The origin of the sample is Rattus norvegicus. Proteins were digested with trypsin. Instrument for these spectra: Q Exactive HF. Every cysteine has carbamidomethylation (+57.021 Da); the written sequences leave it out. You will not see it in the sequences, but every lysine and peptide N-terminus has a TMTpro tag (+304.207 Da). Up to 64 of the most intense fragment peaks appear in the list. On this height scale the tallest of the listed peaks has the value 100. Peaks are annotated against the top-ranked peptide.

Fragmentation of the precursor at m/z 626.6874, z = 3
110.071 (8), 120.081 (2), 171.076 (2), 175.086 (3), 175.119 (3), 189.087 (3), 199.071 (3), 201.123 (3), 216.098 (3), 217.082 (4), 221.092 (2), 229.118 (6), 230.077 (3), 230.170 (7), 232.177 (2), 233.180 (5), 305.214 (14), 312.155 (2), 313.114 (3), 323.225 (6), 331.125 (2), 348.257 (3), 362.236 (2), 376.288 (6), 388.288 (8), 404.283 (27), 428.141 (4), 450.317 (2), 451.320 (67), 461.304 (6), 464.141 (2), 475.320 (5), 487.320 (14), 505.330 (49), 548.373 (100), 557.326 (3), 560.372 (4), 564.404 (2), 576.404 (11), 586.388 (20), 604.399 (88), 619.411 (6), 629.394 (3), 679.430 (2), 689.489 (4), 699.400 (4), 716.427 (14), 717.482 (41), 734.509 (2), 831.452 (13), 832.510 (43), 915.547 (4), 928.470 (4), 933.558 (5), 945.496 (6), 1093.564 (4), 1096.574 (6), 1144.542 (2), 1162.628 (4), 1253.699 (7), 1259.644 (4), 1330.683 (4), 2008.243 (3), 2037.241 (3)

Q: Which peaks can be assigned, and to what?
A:
189.09  internal DT-CO
199.07  internal DT-H2O
201.12  internal TV
216.10  internal TN
217.08  internal DT
229.12  internal LD
230.08  internal ND
305.21  intact tag
313.11  internal DTN-H2O
331.13  internal DTN
376.29  a1+
404.28  b1+
428.14  internal TNDN(-nh3)
451.32  y1+
487.32  b2-H2O+
505.33  b2+
548.37  y2+
576.40  a3+
586.39  b3-H2O+
604.40  b3+
619.41  y3+
689.49  a4+
699.40  y4-NH3+
716.43  y4+
717.48  b4+
831.45  y5+
832.51  b5+
915.55  b6-H2O+
928.47  y6-NH3+
933.56  b6+
945.50  y6+
1144.54  y8-NH3+
1162.63  b8+
1259.64  b9+
1330.68  b10+

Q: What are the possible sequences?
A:
1. VTVLDTNDN(-nh3)APK, 90%

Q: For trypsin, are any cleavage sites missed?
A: No missed sites.

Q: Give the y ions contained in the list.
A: y1, y2, y3, y4, y5 and y6.